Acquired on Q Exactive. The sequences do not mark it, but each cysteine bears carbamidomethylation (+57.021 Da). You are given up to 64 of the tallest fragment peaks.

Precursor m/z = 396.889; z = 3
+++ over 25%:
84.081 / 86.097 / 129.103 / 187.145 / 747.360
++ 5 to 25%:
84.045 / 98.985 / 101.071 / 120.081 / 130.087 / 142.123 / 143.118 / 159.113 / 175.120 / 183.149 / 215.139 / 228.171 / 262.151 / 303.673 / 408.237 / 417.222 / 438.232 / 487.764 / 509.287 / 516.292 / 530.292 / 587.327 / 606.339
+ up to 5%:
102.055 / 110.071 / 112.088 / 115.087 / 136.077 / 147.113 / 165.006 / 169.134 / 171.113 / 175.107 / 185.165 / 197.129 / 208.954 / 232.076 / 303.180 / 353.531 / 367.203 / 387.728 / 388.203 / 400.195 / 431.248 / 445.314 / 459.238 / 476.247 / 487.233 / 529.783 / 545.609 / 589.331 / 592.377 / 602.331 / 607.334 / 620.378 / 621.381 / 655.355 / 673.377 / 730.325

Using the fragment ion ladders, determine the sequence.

The neutral mass of the precursor (m/z 396.889, 3+) is 1187.645 Da.

y series, reading in from the C-terminus, initial value water plus a proton (19.018):
y1 175.120: +156.102 = R
y2 303.180: +128.060 = Q
y3 417.222: +114.042 = N
y4 516.292: +99.070 = V
y5 587.327: +71.035 = A
y6 747.360: +160.033 = C(+57.02)
Between the last y ion and the whole peptide (MH+): 441.29 = an open gap

b series, N-terminal end first, starting from the mass of a proton (1.007):
b2 215.139: +214.132 = a gap that may be L/I + T (this step gives no order)
b 602.331: +387.192 = an open gap
b 673.377: +71.046 = A

The complement of y 747.360 lies 227.16 from b 215.139: a gap that may be K + V (this step gives no order)

These singly charged ions give only part of the sequence: [214.132 Da][227.16 Da]CAVNQR.

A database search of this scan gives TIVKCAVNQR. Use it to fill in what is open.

The gap of 214.132 is TI, calculated 214.132.
The gap of 227.16 is VK, calculated 227.163.
Calculated mass 1187.644 Da; observed 1187.645 Da.

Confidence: high, 99%
Assignments: 187.145 a2; 747.360 y6; 84.081 imm K-NH3; 86.097 imm L/I; 417.222 y3; 438.232 y7++; 101.071 imm Q; 143.118 int AV-CO; 587.327 y5; 215.139 b2; 84.045 imm Q-NH3; 487.764 y8++; 175.120 y1; 516.292 y4; 228.171 int VK; 673.377 b6; 730.325 y6-NH3; 171.113 int AV; 459.238 int VKCA; 400.195 y3-NH3; 388.203 int VKC; 303.180 y2; 232.076 int CA; 112.088 imm R-NH3; 602.331 b5; 655.355 b6-H2O; 197.129 b2-H2O